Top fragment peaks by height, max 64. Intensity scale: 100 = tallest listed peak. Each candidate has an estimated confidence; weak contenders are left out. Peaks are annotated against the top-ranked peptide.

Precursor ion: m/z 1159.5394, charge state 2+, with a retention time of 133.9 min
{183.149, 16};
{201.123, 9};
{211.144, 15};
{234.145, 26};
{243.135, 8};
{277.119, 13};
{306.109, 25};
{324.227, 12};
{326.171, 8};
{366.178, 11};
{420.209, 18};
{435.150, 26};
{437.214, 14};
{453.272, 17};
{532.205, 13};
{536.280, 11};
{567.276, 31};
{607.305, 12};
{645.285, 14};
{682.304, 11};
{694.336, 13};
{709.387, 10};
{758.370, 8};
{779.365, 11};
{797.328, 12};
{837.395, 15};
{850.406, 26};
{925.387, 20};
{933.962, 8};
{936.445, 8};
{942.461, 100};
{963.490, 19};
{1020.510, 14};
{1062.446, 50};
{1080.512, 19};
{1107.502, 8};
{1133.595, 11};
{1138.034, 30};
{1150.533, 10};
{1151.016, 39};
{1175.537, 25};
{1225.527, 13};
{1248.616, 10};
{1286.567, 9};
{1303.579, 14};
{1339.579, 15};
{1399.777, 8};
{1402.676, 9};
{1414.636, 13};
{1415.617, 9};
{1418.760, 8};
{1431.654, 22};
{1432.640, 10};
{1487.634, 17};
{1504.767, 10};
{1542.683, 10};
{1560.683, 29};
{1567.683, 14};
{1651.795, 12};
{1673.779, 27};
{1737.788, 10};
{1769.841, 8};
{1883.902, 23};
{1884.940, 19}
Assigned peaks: {"y2 +SK": 234.145, "y4 +GE": 420.209, "y5 +F": 567.276, "y6 +D": 682.304, "y7 +D": 797.328, "y8 +Q": 925.387, "y9 +H": 1062.446, "y10 +I": 1175.537, "y11 +Q": 1303.579, "y12 +Q": 1431.654, "y13 +E": 1560.683, "y14 +L": 1673.779, "y14++": 837.395, "y16 +PI": 1883.902, "y16++": 942.461, "y18++ +FE": 1080.512, "b2 +(carb)-DF": 306.109, "b3 +E": 435.150, "b4 +P": 532.205, "b5 +I": 645.285, "b6 +L": 758.370, "y11-NH3": 1286.567, "y12-NH3": 1414.636, "y13-H2O": 1542.683, "y15-NH3": 1769.841, "parent-H2O++": 1150.533, "parent-NH3++": 1151.016, "int. PI-CO": 183.149, "int. PI": 211.144, "int. LE": 243.135, "int. FE": 277.119, "int. PIL": 324.227, "int. EPIL": 453.272, "int. PILEQQ": 709.387}
Suggested sequence: (carb)-DFEPILEQQIHQDDFGESK
Confidence: 99%
Alternatives: -
PTMs: carbamylation on the N-terminus | Molecular formula: C101H148N26O37 | Share of listed intensity explained: 65% | Observed mass: 2317.064 Da

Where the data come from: Material from Homo sapiens was analysed. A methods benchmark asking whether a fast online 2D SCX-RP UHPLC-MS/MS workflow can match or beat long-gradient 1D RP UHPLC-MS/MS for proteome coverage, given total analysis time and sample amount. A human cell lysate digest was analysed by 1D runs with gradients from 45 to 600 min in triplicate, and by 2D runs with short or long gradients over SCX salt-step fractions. Recorded for this sample: run type: fraction series; material: cell lysate tryptic digest; method: 2D SCX-RP UHPLC-MS/MS, long gradients; fraction: SCX 10 mM salt step. Proteolysis was carried out with trypsin. Peptides were fragmented with HCD.